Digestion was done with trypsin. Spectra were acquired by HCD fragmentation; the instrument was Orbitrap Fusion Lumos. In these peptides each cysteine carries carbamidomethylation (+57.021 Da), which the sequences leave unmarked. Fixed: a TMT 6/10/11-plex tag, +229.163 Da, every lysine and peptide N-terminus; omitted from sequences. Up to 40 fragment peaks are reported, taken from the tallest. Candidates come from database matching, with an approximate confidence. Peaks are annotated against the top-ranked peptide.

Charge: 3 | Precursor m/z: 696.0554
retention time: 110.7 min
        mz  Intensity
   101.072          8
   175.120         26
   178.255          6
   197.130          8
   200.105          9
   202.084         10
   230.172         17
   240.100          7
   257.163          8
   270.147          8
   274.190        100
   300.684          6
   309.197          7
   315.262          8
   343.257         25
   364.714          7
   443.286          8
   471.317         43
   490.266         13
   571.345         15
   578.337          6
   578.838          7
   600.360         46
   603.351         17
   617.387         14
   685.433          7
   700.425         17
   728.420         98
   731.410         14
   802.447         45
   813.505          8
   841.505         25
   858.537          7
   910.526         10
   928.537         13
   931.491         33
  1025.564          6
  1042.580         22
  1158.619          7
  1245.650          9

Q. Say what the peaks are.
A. 175.120 y1, 274.190 y2, 490.266 y4, 603.351 y5, 731.410 y6, 802.447 y7, 931.491 y8, 1158.619 y10, 1245.650 y11, 343.257 b1, 471.317 b2, 600.360 b3, 728.420 b4, 841.505 b5, 928.537 b6, 1042.580 b7, 257.163 y2-NH3, 910.526 b6-H2O, 315.262 a1, 700.425 a4, 813.505 a5, 200.105 int(AQ), 202.084 int(SN), 101.072 Q immonium, 230.172 whole tag

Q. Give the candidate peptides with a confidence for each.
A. IQEQISNLEAQITDVR, 99%

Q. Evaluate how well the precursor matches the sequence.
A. Theoretical m/z 696.0496; mass error +8.4 ppm.

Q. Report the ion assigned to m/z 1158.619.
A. At m/z 1158.619: y10, corresponding to the last 10 residues (NLEAQITDVR), charge 1+.

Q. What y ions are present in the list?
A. y1, y2, y4, y5, y6, y7, y8, y10 and y11.

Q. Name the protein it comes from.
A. Keratin, type I cytoskeletal 9 (KRT9, P35527, Homo sapiens), residues 412 to 427.